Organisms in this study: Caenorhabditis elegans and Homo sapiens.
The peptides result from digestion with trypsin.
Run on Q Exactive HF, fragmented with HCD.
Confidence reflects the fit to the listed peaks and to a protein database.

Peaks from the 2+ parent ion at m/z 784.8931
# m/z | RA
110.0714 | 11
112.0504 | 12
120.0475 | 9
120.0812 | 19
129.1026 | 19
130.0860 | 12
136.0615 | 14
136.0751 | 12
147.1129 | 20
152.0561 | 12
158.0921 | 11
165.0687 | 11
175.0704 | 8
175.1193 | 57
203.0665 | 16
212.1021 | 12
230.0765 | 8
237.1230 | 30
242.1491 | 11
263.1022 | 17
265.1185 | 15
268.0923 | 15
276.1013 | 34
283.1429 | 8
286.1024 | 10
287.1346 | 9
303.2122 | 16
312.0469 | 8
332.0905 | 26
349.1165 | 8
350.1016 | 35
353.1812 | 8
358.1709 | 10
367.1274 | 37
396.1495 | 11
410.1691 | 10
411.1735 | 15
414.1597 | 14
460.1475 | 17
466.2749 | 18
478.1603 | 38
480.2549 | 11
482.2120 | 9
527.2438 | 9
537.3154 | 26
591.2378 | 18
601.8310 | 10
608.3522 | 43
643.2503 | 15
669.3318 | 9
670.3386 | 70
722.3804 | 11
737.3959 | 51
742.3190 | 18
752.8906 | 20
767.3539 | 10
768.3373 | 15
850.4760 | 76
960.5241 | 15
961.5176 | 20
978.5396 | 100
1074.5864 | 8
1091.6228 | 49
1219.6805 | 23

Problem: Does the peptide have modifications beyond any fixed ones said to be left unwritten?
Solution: Yes. Modification list: oxidation on M3.

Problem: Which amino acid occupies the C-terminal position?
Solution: Lysine, written K.

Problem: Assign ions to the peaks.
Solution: 129.10 is y1-H2O, 130.09 is y1-NH3, 136.08 is imm. Y, 147.11 is y1, 175.07 is a2, 203.07 is b2, 242.15 is int. QL, 276.10 is int. M[Oxidation]Q, 286.10 is b3-CH4SO, 303.21 is y2, 332.09 is b3-H2O, 350.10 is b3, 414.16 is b4-CH4SO, 460.15 is b4-H2O, 466.27 is y3, 478.16 is b4, 527.24 is b5-CH4SO, 537.32 is y4, 601.83 is y10-NH3++, 608.35 is y5, 737.40 is y6, 752.89 is parent-CH4SO++, 850.48 is y7, 960.52 is y8-H2O, 961.52 is y8-NH3, 978.54 is y8, 1074.59 is y9-NH3, 1091.62 is y9, 1219.68 is y10

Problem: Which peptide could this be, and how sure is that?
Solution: DSM[Oxidation]QLQLEAAYRK
Reliability: 99%

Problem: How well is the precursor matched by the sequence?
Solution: Computed m/z 784.8905, giving +3.3 ppm error.

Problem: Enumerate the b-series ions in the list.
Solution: b2, b3 and b4.

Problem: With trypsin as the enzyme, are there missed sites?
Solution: Yes; the enzyme missed 1, after R12.

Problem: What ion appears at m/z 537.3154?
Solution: m/z 537.3154 corresponds to y4, i.e. the last 4 residues (AYRK), charge 1+.